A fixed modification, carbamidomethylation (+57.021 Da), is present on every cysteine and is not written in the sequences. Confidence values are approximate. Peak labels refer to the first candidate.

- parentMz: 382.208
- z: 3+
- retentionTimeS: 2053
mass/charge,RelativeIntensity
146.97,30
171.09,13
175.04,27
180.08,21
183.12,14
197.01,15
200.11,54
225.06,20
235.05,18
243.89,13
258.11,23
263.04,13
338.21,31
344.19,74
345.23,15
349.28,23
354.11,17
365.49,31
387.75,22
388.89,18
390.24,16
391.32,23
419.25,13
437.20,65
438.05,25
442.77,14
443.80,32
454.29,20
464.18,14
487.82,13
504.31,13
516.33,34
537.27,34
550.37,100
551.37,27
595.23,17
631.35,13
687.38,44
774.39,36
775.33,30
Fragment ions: y1 +R at 175.04 | y2 +Y at 338.21 | y3 +V at 437.20 | y4 +I at 550.37 | y5 +H at 687.38 | y5 2+ at 344.19 | y6 +S at 774.39 | y6 2+ at 387.75 | y8 2+ +AE at 487.82 | y9 2+ +G at 516.33 | b2 +LG at 171.09 | b6 at 595.23 | y3-H2O at 419.25 | y3 isotope at 438.05 | y4 isotope at 551.37
Proposed sequence: LGAESHIVYR
Certainty: 99%
Other possibilities: none in contention
Modified residues: none
Elemental formula: C51H81N15O15
Calculated monoisotopic mass: 1143.6037 Da
Matched intensity: 50%
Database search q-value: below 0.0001
Protein match: Glutamate synthase (NADPH), homotetrameric (gltA, D6GR40)
Position in protein: 302-311
Organism: Filifactor alocis
Measured neutral mass: 1143.602 Da
Order not shown by the fragments: A3-E4

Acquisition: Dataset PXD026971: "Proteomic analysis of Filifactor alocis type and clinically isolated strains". Organism(s): Filifactor alocis. The sample: material: cells; medium: fastidious anaerobe agar; time: 3 days; extract: tryptic digest (PreOmics iST). Digestion of the proteins employed trypsin. Measured on Orbitrap Fusion (HCD). The fragment scans are low resolution (about ±0.5 m/z).